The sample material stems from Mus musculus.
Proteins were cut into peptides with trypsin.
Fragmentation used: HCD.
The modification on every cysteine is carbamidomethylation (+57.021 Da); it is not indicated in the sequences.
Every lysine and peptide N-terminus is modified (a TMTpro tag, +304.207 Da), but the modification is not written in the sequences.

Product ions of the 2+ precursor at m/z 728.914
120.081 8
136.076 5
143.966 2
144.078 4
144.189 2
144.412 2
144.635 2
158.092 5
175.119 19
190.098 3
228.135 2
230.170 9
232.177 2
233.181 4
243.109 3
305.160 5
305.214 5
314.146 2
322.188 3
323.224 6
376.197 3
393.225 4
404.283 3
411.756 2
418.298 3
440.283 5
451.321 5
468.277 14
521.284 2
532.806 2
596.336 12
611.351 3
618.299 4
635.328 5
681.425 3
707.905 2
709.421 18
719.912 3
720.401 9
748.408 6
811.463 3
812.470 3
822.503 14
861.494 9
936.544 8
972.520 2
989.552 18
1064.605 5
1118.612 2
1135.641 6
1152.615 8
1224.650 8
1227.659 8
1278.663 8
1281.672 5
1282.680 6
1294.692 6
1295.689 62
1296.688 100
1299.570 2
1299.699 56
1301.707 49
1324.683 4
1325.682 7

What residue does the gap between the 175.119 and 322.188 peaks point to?
Taking the difference yields 147.069, in agreement with phenylalanine (F), residue mass 147.068.

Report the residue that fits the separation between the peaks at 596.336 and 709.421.
The gap amounts to 113.085; the matching residue is leucine or isoleucine (L/I) at residue mass 113.084.

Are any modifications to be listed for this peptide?
No.

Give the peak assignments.
175.119,y1
322.188,y2
393.225,y3
521.284,y4
635.328,y5
748.408,y6
861.494,y7
989.552,y8
468.277,b1
596.336,b2
709.421,b3
822.503,b4
936.544,b5
1064.605,b6
1135.641,b7
158.092,y1-17
305.160,y2-17
376.197,y3-17
618.299,y5-17
972.520,y8-17
1118.612,b7-17
440.283,a1
681.425,a3
719.912,precursor-18^2
720.401,precursor-17^2
314.146,NQA internal
120.081,immonium F
136.076,immonium Y
305.214,tag ion

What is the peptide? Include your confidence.
YQLLNQAFR
Confidence in the match: 99%

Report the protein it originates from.
Haloacid dehalogenase-like hydrolase domain-containing protein 2 (Hdhd2, Q3UGR5), residues 124 to 132.

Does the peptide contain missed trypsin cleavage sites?
Zero missed sites.

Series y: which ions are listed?
y1, y2, y3, y4, y5, y6, y7 and y8.

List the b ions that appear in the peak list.
b1, b2, b3, b4, b5, b6 and b7.